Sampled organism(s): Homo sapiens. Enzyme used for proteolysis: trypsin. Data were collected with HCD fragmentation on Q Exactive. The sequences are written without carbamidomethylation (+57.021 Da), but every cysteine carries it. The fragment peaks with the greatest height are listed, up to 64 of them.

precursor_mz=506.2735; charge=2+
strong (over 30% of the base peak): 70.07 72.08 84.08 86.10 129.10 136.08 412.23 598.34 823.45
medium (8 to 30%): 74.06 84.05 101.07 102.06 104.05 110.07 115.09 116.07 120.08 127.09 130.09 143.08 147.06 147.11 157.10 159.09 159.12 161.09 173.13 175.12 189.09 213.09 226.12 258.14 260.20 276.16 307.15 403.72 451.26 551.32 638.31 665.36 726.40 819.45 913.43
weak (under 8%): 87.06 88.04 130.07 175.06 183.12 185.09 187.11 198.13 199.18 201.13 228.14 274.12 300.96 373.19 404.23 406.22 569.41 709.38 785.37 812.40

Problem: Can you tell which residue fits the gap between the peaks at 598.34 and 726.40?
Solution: The two peaks differ by 128.06; this matches glutamine (Q), residue mass 128.06.

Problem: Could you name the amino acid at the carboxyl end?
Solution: Arginine, written R.

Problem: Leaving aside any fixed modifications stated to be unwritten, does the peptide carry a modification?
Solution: No, none.

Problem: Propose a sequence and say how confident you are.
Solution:
- STPQFLYR | confident

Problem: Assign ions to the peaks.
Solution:
70.07,immonium P
74.06,immonium T
84.05,immonium Q-NH3
86.10,immonium L/I
101.07,immonium Q
120.08,immonium F
136.08,immonium Y
161.09,a2
175.12,y1
189.09,b2
198.13,internal PQ-CO
226.12,internal PQ
258.14,a3
373.19,internal PQF
403.72,y6-NH3++
412.23,y6++
598.34,y4
709.38,y5-NH3
726.40,y5
823.45,y6

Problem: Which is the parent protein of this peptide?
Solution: Derlin-1 (DERL1, Q9BUN8), residues 201 to 208.